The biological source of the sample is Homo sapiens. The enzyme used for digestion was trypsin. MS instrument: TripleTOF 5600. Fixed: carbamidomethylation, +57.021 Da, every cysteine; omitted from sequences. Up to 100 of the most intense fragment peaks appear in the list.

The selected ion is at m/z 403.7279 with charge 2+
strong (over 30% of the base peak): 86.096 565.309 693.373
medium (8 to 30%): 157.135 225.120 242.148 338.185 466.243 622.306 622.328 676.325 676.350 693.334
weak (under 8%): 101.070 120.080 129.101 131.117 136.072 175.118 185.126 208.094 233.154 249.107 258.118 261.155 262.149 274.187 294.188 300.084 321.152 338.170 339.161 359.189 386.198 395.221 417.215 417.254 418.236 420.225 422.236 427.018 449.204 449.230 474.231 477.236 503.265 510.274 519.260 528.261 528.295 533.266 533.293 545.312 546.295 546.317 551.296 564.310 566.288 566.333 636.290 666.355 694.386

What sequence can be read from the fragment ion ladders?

Neutral mass 805.441 Da (precursor m/z 403.7279, 2+).

The y series goes from the C-terminus, and its starting value is water plus a proton (19.018):
y1 175.118: +156.100 = R
y2 262.149: +87.031 = S
y4 466.243: +204.094 = maybe F + G; order not shown
y5 565.309: +99.066 = V
y6 622.328: +57.019 = G
y7 693.373: +71.045 = A
Beyond the last y ion, up to the whole peptide (MH+): 113.08 = L/I

The b series is read from the N-terminus and starts from a proton (1.007):
b2 185.126: +184.119 = maybe A + L/I; order not shown
b3 242.148: +57.022 = G
b? 545.312: +303.164 = maybe F + R; order not shown
Last b ion to whole peptide (MH+, less water): 243.13 = maybe D + K, or R + S; order not shown

Result: LAGV[204.094 Da]SR, incomplete where a mass is shown. L is written for L/I.

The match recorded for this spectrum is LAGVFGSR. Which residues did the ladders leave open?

Gap 204.094 -> FG (204.090)
Total: 805.445 Da calculated, 805.441 Da from the precursor.

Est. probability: 95%
Annotation: 565.31 (y5) | 693.37 (y7) | 86.10 (immonium L/I) | 242.15 (b3) | 622.33 (y6) | 466.24 (y4) | 676.35 (y7-17) | 157.14 (a2) | 338.19 (y7-18^2) | 175.12 (y1) | 120.08 (immonium F) | 185.13 (b2) | 395.22 (precursor-17^2) | 545.31 (b6) | 262.15 (y2)